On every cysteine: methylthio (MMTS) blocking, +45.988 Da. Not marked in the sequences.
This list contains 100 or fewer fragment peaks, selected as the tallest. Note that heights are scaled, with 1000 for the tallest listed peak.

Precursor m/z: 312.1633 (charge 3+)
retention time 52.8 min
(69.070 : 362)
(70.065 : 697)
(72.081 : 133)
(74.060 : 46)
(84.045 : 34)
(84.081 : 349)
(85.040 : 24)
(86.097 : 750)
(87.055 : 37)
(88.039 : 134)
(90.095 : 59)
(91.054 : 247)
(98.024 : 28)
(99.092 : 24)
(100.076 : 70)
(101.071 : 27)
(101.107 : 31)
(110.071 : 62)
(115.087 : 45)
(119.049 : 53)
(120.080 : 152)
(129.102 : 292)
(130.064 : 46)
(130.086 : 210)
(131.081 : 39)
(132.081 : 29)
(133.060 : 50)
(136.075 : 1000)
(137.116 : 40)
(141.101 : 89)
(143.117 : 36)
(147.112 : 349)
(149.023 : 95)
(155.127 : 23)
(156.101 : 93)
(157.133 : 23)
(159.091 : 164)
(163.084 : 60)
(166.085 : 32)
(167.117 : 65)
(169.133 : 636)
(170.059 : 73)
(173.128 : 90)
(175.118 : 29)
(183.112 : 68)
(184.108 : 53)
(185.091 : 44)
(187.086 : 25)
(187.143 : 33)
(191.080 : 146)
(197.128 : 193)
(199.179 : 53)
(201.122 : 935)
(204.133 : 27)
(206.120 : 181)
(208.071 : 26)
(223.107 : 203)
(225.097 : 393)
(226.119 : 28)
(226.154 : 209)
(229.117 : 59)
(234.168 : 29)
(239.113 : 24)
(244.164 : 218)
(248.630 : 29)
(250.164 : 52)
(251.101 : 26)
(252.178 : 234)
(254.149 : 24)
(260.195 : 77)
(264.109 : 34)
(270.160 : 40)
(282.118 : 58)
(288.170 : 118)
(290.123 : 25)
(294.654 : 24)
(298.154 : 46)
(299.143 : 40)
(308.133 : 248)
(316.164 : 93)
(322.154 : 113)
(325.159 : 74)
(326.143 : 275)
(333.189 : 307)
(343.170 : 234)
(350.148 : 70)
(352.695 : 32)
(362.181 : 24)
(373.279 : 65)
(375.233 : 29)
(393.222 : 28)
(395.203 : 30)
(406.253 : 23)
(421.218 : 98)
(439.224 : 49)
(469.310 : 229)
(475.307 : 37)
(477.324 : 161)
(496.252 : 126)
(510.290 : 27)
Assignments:
147.11 y1 +K
74.06 y1^2
333.19 y2 +W
496.25 y3 +Y
248.63 y3^2
225.10 b2 +SH
326.14 b3 +T
439.22 b4 +I
129.10 y1-H2O
130.09 y1-NH3
316.16 y2-NH3
308.13 b3-H2O
421.22 b4-H2O
298.15 a3
84.08 immonium K-NH3
86.10 immonium L/I
101.11 immonium K
110.07 immonium H
136.08 immonium Y
159.09 immonium W
Sequences that fit:
* SHTIYWK (confidence 95%)
Formula: C45H63N11O11 | Theoretical neutral mass: 933.4709 Da | Mass error: -3.0 ppm | Explained intensity: 38% | Backbone bonds with an ion: 5 of 6 | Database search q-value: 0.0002 | Source protein: Acetyl-CoA carboxylase (ACC1, Q00955) | Taxon: Saccharomyces cerevisiae

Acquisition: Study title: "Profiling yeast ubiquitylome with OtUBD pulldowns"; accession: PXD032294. Sample origin: Saccharomyces cerevisiae. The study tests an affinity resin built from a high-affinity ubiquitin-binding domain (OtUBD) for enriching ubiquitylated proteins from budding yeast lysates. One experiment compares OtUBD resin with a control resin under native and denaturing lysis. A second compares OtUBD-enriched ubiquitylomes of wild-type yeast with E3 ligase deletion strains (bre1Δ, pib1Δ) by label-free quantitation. Sample details: material: whole cell lysate, affinity pulldown eluate; medium: YPD; time: mid-exponential phase. Protease: trypsin. Instrument used: Q Exactive.